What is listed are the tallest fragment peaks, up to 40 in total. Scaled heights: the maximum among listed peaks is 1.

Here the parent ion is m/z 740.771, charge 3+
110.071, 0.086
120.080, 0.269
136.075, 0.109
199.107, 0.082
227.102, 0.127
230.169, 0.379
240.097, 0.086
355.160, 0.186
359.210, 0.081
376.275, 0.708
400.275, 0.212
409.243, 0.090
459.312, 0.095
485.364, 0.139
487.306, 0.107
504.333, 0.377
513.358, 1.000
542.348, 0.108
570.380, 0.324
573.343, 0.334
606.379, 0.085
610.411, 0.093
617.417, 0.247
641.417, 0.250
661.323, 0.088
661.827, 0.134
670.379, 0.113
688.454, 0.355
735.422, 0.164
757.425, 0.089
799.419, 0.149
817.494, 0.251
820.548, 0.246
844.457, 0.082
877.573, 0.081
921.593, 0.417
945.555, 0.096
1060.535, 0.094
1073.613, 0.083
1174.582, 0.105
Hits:
- [TMT6plex]-LGLPPLTPEQQEALQK[TMT6plex]	99%
Calculated mass: 2219.2931 Da | Matched intensity: 65% | Backbone bonds with an ion: 13 of 15 | Source protein: Poly(U)-binding-splicing factor PUF60 (PUF60, A0ABI7VSR7) | Location: 185-200 | Protein's organism: Felis catus | Precursor neutral mass: 2219.291 Da | Order not fixed by the main ion series: L1-G2, P8-E9
Ions assigned: 199.107 is internal-TP, 227.102 is internal-PE, 230.169 is tag ion, 355.160 is internal-PEQ, 376.275 is y1, 400.275 is b2, 409.243 is internal-PPLT, 485.364 is a3, 487.306 is y2-NH3, 504.333 is y2, 513.358 is b3, 610.411 is b4, 617.417 is y3, 688.454 is y4, 757.425 is y11++, 817.494 is y5, 820.548 is b6, 921.593 is b7, 945.555 is y6, 1073.613 is y7
Further peaks fit a co-eluting peptide: [TMT6plex]-ELTPSSTDNFVEFM[Oxidation]K[TMT6plex] (3+), giving 573.343 is b3, 670.379 is y3, 799.419 is y4, 844.457 is b6, 1060.535 is b8, 1174.582 is b9

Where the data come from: Sample source (organism): Felis catus. Conditions of this sample: material: kidney cortex. The digesting enzyme was trypsin. Measurements were performed with Orbitrap Fusion Lumos as the instrument.